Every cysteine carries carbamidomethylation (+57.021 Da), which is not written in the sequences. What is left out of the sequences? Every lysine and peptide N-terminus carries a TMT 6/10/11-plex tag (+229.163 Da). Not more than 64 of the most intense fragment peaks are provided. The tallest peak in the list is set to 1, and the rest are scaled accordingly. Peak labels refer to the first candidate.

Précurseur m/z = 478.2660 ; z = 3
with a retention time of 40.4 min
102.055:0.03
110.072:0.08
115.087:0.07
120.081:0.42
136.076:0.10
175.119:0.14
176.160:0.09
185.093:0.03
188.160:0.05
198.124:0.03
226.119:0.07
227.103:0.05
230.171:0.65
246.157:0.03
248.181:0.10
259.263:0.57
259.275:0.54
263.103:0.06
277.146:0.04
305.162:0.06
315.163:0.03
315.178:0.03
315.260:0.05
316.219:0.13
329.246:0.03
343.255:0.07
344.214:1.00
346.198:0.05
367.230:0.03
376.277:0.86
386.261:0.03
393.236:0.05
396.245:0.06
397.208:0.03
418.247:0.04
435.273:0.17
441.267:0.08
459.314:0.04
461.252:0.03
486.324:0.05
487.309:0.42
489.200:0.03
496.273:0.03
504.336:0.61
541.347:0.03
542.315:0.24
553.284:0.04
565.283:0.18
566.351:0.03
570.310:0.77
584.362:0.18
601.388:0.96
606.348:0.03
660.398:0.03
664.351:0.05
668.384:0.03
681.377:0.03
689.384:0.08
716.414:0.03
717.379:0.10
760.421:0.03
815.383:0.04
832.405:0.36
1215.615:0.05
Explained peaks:
- y(1)+, 376.277
- y(2)+, 504.336
- y(3)+, 601.388
- y(4)+, 716.414
- b(1)+, 344.214
- b(2)+, 441.267
- b(3)+, 570.310
- b(4)+, 717.379
- b(5)+, 832.405
- y(2)-H2O+, 486.324
- y(2)-NH3+, 487.309
- y(3)-NH3+, 584.362
- b(3)-NH3+, 553.284
- b(5)-NH3+, 815.383
- a(1)+, 316.219
- a(3)+, 542.315
- a(4)+, 689.384
- internal-PQ-CO, 198.124
- internal-PQ, 226.119
- internal-PE, 227.103
- internal-FD, 263.103
- internal-PEFD, 489.200
- immonium E, 102.055
- immonium F, 120.081
- tag ion, 230.171
Suggested sequence: NPEFDPQK
Chance of being right: 99%
Alternative assignments: none
Calculated monoisotopic mass: 1431.7764 Da
Precursor error: -0.1 ppm
Cleavages seen: 7 of 7
From protein: Protein-glutamine gamma-glutamyltransferase (tgl, P40746)
Measured neutral mass: 1431.776 Da

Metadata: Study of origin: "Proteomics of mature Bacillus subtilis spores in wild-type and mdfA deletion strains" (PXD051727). The sample was obtained from Bacillus subtilis PY79. The peptides result from digestion with trypsin. What were the spectra measured on? Orbitrap Fusion.